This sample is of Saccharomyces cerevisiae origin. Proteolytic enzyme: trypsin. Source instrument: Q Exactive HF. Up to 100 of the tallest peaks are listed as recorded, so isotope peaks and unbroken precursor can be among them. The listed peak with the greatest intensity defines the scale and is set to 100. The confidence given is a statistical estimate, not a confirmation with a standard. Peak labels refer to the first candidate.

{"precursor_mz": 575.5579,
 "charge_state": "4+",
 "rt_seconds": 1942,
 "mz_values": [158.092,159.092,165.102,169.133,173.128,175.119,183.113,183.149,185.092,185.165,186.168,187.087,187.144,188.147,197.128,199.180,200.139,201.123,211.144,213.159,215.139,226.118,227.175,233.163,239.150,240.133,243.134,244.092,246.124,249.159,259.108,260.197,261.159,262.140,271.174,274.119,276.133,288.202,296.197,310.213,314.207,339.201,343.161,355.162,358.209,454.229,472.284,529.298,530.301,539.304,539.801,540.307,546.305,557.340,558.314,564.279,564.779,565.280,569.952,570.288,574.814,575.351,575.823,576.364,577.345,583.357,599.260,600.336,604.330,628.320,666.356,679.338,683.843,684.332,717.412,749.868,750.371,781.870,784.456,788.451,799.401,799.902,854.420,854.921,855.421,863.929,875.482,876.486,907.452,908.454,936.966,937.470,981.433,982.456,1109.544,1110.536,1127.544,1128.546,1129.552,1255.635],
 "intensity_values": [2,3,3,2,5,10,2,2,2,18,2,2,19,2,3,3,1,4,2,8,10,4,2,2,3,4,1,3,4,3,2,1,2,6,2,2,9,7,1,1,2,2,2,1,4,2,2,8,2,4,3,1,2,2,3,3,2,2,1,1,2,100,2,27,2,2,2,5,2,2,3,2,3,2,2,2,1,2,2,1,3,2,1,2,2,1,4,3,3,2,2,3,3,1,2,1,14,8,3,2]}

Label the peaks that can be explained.
185.165 a2
1127.544 y10
1128.546 y10 isotope
529.298 y5
213.159 b2
262.140 y2
666.356 y6
799.401 y14++
564.279 y10++
1129.552 y10 2nd isotope
937.470 y16++ isotope
683.843 y12-NH3++
854.921 y15-NH3++
855.421 y15-NH3++ isotope
799.902 y14++ isotope
1109.544 y10-H2O
472.284 y4
530.301 y5 isotope
343.161 internal QVD
564.779 y10++ isotope
749.868 y13++
599.260 internal PSNYH
186.168 a2 isotope
628.320 y11++
936.966 y16++
784.456 b7-NH3
1255.635 y11
314.207 b3
565.280 y10++ 2nd isotope
296.197 b3-H2O
750.371 y13++ isotope
854.420 y15-H2O++

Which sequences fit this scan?
1) VLTLFQVDQKPSNYHGPIDK | 99%

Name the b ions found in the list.
b2 and b3.

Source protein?
Post-transcriptional regulator MKT1 (MKT1, P40850), residues 663 to 682.

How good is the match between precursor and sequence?
Theory gives m/z 575.5575; the error is then +0.7 ppm.

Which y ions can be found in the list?
y2, y4, y5, y6, y10, y11, y13, y14 and y16.